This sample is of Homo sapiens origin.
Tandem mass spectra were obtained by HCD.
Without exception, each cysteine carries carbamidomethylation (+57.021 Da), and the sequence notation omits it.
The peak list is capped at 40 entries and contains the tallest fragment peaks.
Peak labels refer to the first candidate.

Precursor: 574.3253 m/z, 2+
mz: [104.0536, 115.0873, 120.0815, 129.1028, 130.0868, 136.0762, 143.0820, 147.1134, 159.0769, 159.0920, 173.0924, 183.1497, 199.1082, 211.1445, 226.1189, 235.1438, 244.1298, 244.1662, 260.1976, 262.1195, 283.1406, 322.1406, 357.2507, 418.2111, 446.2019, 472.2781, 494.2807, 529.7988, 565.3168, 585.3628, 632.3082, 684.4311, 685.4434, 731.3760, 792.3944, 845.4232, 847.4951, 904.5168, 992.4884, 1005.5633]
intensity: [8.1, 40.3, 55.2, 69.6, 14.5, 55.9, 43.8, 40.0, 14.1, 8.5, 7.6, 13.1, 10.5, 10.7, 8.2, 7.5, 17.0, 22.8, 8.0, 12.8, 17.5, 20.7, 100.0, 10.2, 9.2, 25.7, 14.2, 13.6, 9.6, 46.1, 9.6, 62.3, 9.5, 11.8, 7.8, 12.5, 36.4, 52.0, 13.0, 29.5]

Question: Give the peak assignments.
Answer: a2 115.09, y1-H2O 129.10, y1-NH3 130.09, Y immonium 136.08, b2 143.08, y1 147.11, internal TG 159.08, internal AT 173.09, internal PI-CO 183.15, internal PI 211.14, b3-H2O 226.12, b3 244.13, y2 260.20, b4-H2O 283.14, internal TGY 322.14, y3 357.25, b5-H2O 446.20, y4 472.28, y9-H2O++ 494.28, y10-H2O++ 529.80, precursor-H2O++ 565.32, y5 585.36, y6 684.43, y7 847.50, y8 904.52, y9 1005.56

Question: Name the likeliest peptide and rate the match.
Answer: AATGYVIDPIK (firm, 99%)

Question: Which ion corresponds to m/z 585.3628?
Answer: The identity of the m/z 585.3628 peak is y5: the last 5 residues (IDPIK), charge 1+.

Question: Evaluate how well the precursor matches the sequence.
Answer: With a calculated m/z of 574.3215, the error comes to +6.6 ppm.